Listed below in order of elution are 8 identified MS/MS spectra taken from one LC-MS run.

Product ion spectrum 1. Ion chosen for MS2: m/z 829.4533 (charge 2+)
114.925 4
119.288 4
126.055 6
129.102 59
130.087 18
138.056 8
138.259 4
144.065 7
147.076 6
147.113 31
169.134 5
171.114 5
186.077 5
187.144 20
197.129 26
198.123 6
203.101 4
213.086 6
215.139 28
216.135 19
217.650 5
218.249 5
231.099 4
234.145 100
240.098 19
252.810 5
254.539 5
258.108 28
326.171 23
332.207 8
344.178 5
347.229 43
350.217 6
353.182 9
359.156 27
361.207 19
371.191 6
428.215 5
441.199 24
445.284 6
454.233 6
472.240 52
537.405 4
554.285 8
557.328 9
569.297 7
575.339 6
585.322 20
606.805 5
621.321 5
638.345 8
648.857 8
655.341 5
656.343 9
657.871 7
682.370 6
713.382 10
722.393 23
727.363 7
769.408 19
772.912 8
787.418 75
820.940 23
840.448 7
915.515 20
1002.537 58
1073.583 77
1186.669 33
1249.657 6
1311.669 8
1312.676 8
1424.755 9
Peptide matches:
1) LTEQLASKPDEVISK: high, 99%
Fragment matches: 147.113: y1, 234.145: y2, 347.229: y3, 575.339: y5, 787.418: y7, 915.515: y8, 1002.537: y9, 1073.583: y10, 1186.669: y11, 657.871: y12^2+, 722.393: y13^2+, 772.912: y14^2+, 215.139: b2, 344.178: b3, 472.240: b4, 585.322: b5, 606.805: b11^2+, 1311.669: b12, 656.343: b12^2+, 1424.755: b13, 129.102: y1-H2O, 130.087: y1-NH3, 216.135: y2-H2O, 557.328: y5-H2O, 769.408: y7-H2O, 648.857: y12-H2O^2+, 713.382: y13-H2O^2+, 197.129: b2-H2O, 326.171: b3-H2O, 454.233: b4-H2O, 638.345: b6-H2O, 187.144: a2, 820.940: p-NH3^2+, 203.101: internal TE-CO, 213.086: internal PD, 231.099: internal TE, 240.098: internal EQ-H2O, 258.108: internal EQ, 353.182: internal EQL-H2O, 359.156: internal TEQ, 371.191: internal EQL, 428.215: internal SKPD, 441.199: internal PDEV, 554.285: internal PDEVI, 1312.676: b12 13C

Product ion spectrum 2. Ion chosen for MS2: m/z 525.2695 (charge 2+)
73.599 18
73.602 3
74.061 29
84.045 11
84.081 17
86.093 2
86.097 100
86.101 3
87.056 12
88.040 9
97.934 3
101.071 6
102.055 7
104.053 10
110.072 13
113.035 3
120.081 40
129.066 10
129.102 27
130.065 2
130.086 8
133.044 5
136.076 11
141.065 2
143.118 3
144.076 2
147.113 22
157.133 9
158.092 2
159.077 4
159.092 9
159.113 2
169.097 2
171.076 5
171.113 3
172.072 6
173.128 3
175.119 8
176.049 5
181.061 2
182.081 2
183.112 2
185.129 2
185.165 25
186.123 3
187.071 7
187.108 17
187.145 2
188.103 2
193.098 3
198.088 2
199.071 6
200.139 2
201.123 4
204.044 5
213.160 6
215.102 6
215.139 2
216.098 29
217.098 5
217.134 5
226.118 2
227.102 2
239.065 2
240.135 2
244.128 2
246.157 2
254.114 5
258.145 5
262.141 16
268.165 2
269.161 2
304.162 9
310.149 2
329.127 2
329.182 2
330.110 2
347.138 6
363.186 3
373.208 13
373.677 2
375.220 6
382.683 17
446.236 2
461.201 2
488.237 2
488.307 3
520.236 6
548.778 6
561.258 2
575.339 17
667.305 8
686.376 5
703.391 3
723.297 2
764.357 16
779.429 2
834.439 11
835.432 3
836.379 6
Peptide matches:
1) TNMQSLIDK: high, 99%
Fragment matches: 147.113: y1, 262.141: y2, 375.220: y3, 488.307: y4, 575.339: y5, 703.391: y6, 834.439: y7, 216.098: b2, 347.138: b3, 129.102: y1-H2O, 130.086: y1-NH3, 244.128: y2-H2O, 686.376: y6-NH3, 198.088: b2-H2O, 199.071: b2-NH3, 329.127: b3-H2O, 330.110: b3-NH3, 74.061: a1, 188.103: a2, 329.182: internal QSL, 84.045: Q-NH3 immonium, 84.081: K-NH3 immonium, 86.097: L/I immonium, 87.056: N immonium, 88.040: D immonium, 101.071: Q immonium, 104.053: M immonium

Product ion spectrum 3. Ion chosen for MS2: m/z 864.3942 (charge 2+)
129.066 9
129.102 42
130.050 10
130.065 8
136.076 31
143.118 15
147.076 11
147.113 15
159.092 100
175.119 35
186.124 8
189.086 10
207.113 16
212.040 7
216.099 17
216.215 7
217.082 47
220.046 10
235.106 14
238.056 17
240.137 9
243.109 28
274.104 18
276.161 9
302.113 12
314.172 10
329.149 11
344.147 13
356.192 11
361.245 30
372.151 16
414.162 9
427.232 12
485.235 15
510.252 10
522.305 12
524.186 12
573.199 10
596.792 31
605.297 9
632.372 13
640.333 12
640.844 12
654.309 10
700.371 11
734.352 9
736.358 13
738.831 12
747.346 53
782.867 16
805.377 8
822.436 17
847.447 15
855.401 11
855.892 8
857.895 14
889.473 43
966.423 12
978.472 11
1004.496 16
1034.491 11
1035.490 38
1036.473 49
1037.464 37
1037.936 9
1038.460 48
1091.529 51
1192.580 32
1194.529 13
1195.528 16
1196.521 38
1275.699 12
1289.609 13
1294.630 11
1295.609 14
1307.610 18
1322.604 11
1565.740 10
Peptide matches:
1) YAWDTSDGAEKEVTR: high, 99%
Fragment matches: 175.119: y1, 632.372: y5, 889.473: y8, 1004.496: y9, 1091.529: y10, 1192.580: y11, 596.792: y11^2+, 1307.610: y12, 654.309: y12^2+, 747.346: y13^2+, 782.867: y14^2+, 235.106: b2, 1289.609: y12-H2O, 738.831: y13-NH3^2+, 207.113: a2, 855.401: p-H2O^2+, 855.892: p-NH3^2+, 136.076: Y immonium, 159.092: W immonium

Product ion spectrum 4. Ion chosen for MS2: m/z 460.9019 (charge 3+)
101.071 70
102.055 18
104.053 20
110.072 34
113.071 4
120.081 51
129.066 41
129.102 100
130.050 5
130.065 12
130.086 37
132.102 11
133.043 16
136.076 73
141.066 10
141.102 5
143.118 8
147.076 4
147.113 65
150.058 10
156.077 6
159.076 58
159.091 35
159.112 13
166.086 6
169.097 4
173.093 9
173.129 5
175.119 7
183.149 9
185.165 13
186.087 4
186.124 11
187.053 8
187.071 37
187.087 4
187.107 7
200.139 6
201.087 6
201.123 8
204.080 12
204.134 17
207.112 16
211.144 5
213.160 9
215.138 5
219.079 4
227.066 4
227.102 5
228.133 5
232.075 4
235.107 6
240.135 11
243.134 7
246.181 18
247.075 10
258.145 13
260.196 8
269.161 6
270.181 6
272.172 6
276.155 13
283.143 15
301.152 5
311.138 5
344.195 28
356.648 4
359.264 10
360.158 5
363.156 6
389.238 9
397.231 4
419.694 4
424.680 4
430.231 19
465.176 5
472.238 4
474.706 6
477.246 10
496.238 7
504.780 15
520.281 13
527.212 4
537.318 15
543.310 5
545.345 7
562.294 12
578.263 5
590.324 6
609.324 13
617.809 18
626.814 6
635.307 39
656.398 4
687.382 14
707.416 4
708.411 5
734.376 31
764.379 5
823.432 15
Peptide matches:
1) C(cam)ANLEHLLPEGK: high, 99%
Fragment matches: 147.113: y1, 204.134: y2, 430.231: y4, 543.310: y5, 656.398: y6, 397.231: y7^2+, 232.075: b2, 363.156: b6^2+, 419.694: b7^2+, 129.102: y1-H2O, 130.086: y1-NH3, 186.124: y2-H2O, 187.107: y2-NH3, 133.043: a1, 204.080: a2, 102.055: E immonium, 110.072: H immonium

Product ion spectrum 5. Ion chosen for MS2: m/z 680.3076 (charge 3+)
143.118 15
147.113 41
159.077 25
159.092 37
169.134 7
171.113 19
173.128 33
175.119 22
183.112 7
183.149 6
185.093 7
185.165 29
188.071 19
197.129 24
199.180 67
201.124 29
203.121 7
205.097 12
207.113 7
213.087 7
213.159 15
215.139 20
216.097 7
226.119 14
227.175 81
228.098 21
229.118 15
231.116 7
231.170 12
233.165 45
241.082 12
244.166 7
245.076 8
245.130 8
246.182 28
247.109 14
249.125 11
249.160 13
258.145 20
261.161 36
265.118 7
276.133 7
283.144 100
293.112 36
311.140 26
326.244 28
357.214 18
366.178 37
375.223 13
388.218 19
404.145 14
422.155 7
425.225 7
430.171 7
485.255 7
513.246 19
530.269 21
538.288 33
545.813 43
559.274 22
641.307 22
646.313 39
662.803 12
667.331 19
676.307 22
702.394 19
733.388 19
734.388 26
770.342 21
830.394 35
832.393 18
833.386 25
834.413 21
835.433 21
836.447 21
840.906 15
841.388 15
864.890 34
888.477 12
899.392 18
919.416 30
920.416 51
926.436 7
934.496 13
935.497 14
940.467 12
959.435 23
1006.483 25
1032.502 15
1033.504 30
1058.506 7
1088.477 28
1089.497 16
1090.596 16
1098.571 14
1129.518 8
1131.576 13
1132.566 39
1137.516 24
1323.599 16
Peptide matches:
1) YFPPGNFQEEYEYEVK: high, 99%
Fragment matches: 147.113: y1, 246.182: y2, 375.223: y3, 538.288: y4, 667.331: y5, 830.394: y6, 959.435: y7, 1088.477: y8, 864.890: y14^2+, 311.140: b2, 676.307: b6, 357.214: y3-H2O, 283.144: a2

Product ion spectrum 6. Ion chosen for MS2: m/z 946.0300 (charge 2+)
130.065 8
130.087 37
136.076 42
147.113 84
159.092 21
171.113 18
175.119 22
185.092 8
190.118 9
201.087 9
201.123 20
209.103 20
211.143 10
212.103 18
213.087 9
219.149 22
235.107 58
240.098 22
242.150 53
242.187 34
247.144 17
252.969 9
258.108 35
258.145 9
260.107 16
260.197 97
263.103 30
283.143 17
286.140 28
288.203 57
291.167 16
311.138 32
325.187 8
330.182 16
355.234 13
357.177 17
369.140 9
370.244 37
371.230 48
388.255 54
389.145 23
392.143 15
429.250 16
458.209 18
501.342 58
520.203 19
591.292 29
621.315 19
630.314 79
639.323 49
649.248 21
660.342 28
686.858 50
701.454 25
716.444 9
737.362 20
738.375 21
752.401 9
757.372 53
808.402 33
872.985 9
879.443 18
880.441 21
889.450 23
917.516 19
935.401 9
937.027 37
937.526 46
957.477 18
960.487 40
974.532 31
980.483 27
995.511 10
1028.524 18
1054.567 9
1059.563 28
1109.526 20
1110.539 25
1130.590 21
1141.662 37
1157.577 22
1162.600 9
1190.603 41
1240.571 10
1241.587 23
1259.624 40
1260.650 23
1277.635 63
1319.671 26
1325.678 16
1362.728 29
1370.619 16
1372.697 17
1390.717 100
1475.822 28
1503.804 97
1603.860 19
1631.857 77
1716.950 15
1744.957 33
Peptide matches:
1) VFTVLREESESILQLK: high, 99%
Fragment matches: 147.113: y1, 260.197: y2, 388.255: y3, 501.342: y4, 701.454: y6, 917.516: y8, 247.144: b2, 716.444: b6, 974.532: b8, 1190.603: b10, 1277.635: b11, 639.323: b11^2+, 1390.717: b12, 1503.804: b13, 752.401: b13^2+, 1631.857: b14, 1744.957: b15, 872.985: b15^2+, 130.087: y1-NH3, 242.187: y2-H2O, 370.244: y3-H2O, 371.230: y3-NH3, 330.182: b3-H2O, 429.250: b4-H2O, 1259.624: b11-H2O, 630.314: b11-H2O^2+, 1372.697: b12-H2O, 686.858: b12-H2O^2+, 219.149: a2, 1362.728: a12, 1603.860: a14, 1716.950: a15, 937.027: p-H2O^2+, 937.526: p-NH3^2+, 201.123: internal TV, 242.150: internal LQ, 355.234: internal ILQ

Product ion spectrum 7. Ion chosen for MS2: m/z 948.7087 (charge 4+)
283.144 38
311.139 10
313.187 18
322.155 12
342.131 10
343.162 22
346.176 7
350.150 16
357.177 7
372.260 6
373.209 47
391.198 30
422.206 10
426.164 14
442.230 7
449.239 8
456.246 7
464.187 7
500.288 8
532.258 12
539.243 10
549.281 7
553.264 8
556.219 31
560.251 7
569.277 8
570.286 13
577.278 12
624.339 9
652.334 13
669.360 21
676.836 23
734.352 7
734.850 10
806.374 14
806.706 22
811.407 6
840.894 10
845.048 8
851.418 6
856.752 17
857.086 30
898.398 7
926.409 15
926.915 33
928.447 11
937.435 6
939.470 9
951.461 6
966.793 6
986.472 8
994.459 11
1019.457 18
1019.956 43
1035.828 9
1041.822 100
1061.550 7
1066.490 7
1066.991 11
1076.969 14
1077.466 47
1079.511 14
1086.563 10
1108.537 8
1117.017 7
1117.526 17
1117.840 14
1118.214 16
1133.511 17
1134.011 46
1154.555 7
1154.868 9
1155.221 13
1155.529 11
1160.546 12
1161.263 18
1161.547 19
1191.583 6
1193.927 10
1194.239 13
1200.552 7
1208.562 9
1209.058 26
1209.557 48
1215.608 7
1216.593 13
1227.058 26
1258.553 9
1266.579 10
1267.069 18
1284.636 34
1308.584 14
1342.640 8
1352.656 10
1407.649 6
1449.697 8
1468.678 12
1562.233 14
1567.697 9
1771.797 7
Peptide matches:
1) VNVENLPEDVDPALREEYLEDHEFKELFGMSK: fairly high, 90%
Fragment matches: 422.206: y4, 569.277: y5, 811.407: y7, 1086.563: y9, 1215.608: y10, 1352.656: y11, 676.836: y11^2+, 734.352: y12^2+, 1284.636: y21^2+, 856.752: y21^3+, 1562.233: y26^2+, 1041.822: y26^3+, 1079.511: y27^3+, 1117.526: y28^3+, 1160.546: y29^3+, 313.187: b3, 442.230: b4, 669.360: b6, 994.459: b25^3+, 1449.697: y12-H2O, 928.447: y15-NH3^2+, 1191.583: y19-H2O^2+, 539.243: b5-NH3, 652.334: b6-NH3, 951.461: b17-H2O^2+, 1154.555: b20-NH3^2+, 342.131: internal PED, 343.162: internal NVE, 357.177: internal ENL, 456.246: internal VENL, 734.850: y12^2+ 13C, 857.086: y21^3+ 13C

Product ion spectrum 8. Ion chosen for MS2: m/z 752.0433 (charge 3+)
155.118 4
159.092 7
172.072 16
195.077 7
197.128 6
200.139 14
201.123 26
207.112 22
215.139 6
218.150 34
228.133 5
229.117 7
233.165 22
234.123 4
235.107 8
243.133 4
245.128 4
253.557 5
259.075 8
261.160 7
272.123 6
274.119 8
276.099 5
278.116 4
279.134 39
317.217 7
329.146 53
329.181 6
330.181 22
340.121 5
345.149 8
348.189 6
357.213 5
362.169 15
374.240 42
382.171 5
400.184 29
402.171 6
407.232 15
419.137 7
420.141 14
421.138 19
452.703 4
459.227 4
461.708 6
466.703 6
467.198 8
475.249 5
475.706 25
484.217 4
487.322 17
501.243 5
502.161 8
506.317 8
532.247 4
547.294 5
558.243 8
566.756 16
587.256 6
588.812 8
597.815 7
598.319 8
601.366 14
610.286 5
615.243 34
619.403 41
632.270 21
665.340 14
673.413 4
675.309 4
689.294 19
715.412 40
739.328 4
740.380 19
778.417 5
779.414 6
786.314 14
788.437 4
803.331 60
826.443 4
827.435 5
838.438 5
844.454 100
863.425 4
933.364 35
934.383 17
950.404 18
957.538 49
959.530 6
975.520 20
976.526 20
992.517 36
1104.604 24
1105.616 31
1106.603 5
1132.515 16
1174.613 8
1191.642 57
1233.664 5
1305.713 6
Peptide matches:
1) QM(ox)ENIGNFLSFIENNLGVAK: high, 99%
Fragment matches: 218.150: y2, 317.217: y3, 374.240: y4, 487.322: y5, 601.366: y6, 715.412: y7, 844.454: y8, 957.538: y9, 1104.604: y10, 1191.642: y11, 276.099: b2, 632.270: b5, 689.294: b6, 803.331: b7, 950.404: b8, 200.139: y2-H2O, 201.123: y2-NH3, 357.213: y4-NH3, 826.443: y8-H2O, 827.435: y8-NH3, 1174.613: y11-NH3, 259.075: b2-NH3, 502.161: b4-NH3, 615.243: b5-NH3, 786.314: b7-NH3, 933.364: b8-NH3, 1132.515: b10-H2O, 172.072: internal GN, 207.112: internal SF-CO, 215.139: internal IE-CO, 228.133: internal NI, 233.165: internal FL-CO, 235.107: internal SF, 243.133: internal IE, 261.160: internal FL, 330.181: internal FLS-H2O, 348.189: internal FLS, 1105.616: y10 13C

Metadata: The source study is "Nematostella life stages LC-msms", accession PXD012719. Species sampled: Nematostella vectensis. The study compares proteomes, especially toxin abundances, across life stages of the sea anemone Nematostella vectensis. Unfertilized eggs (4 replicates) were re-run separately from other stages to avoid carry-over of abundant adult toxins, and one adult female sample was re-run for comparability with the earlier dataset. Digestion: trypsin. Run on Q Exactive, fragmented with HCD.